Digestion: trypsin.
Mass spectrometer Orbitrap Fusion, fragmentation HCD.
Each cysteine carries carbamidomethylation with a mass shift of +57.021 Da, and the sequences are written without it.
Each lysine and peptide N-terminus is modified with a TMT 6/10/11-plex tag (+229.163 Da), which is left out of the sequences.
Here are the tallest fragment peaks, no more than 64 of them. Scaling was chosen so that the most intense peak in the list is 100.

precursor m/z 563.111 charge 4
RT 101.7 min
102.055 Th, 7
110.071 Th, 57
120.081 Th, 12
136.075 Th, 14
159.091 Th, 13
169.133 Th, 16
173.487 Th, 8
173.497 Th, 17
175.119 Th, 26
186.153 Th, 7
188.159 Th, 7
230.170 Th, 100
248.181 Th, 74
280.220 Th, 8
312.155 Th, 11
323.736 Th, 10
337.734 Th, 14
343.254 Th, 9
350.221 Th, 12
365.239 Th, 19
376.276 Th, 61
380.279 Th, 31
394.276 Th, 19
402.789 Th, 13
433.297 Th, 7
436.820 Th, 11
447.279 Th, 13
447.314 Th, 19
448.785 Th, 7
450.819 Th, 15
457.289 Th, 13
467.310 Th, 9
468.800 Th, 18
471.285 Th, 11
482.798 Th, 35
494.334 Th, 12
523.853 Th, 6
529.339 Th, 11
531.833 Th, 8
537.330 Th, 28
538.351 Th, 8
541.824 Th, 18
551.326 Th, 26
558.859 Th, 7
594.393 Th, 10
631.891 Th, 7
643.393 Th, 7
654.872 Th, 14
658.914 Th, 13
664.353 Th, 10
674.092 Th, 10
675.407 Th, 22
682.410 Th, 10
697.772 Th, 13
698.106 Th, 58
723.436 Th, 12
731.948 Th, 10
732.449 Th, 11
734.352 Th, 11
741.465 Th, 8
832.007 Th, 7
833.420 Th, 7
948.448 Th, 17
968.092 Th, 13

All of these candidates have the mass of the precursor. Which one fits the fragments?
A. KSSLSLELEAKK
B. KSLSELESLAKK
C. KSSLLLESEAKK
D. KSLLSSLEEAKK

Option D, KSLLSSLEEAKK.

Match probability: 0.98
Peak assignments: 376.276: y1 | 402.789: y3++ | 467.310: y4++ | 531.833: y5++ | 631.891: y7++ | 675.407: y8++ | 731.948: y9++ | 832.007: y11++ | 337.734: b2++ | 394.276: b3++ | 450.819: b4++ | 494.334: b5++ | 594.393: b7++ | 658.914: b8++ | 723.436: b9++ | 529.339: b6-NH3++ | 558.859: parent-NH3++++ | 102.055: immonium E | 230.170: intact tag | 732.449: y9++ M+1